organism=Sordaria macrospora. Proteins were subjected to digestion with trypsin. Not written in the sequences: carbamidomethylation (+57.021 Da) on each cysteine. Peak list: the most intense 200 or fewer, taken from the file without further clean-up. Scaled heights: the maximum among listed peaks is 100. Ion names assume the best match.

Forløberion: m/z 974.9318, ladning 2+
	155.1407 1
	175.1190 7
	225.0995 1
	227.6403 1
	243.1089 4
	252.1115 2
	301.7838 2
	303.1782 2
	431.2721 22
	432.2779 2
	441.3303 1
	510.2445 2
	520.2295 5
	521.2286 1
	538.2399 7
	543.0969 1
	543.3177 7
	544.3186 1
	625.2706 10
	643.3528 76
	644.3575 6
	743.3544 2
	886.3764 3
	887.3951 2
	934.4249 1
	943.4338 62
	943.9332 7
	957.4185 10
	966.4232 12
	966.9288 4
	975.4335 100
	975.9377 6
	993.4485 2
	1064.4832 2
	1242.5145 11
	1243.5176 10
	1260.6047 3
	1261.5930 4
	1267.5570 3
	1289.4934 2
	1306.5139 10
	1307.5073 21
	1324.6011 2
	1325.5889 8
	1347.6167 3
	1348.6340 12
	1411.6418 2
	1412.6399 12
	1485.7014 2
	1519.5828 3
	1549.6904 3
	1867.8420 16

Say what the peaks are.
y1 (175.1190), b3-H2O (225.0995), b3 (243.1089), y2 (303.1782), y3 (431.2721), y3 13C (432.2779), a6 (510.2445), b6-H2O (520.2295), b6-H2O 13C (521.2286), b6 (538.2399), b7 (625.2706), y5 (643.3528), y5 13C (644.3575), b10 (886.3764), y7-H2O (887.3951), b11 (957.4185), prec-NH3++ (966.4232), prec-NH3++ 13C (966.9288), b14-CH4SO (1242.5145), b14-CH4SO 13C (1243.5176), y12-CH4SO (1260.6047), b14-NH3 (1289.4934), b14 (1306.5139), y12 (1324.6011), y13 (1411.6418)

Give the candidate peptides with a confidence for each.
GGQASHSGGFASM(ox)DPDKQR - 99%